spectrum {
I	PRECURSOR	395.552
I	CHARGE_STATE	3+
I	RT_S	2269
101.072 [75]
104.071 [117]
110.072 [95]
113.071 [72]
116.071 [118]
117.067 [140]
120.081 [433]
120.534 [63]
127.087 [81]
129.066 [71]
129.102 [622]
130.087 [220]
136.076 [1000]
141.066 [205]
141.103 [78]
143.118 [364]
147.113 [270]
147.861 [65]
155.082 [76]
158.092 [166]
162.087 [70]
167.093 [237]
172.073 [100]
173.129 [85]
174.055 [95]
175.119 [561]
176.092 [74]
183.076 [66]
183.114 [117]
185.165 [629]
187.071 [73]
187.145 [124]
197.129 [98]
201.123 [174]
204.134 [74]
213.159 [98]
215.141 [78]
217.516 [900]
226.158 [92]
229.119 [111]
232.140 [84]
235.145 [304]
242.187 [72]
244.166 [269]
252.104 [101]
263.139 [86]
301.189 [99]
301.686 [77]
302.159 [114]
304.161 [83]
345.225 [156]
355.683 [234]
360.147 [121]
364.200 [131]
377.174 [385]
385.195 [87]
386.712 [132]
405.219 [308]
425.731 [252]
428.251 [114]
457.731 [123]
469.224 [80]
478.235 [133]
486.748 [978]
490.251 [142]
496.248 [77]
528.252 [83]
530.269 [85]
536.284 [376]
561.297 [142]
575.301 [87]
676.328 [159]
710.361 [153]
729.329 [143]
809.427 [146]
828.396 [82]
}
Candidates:
* LVYVH(cam)TNGPK, fair, 70%
Fragment annotation:
147.113	y1
244.166	y2
301.189	y3
710.361	y6
355.683	y6^2
809.427	y7
405.219	y7^2
486.748	y8^2
536.284	y9^2
213.159	b2
129.102	y1-H2O
130.087	y1-NH3
226.158	y2-H2O
478.235	y8-NH3^2
185.165	a2
110.072	H immonium
136.076	Y immonium

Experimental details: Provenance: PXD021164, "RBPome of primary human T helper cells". Source organism: Homo sapiens. Recorded for this sample: material: CD4+ T helper cells (TH0 culture); treatment: UV crosslinking; extract: oligo-dT RNA interactome capture eluate, RNase treated. enzyme=trypsin. The spectra come from Q Exactive HF, and fragmentation was by HCD.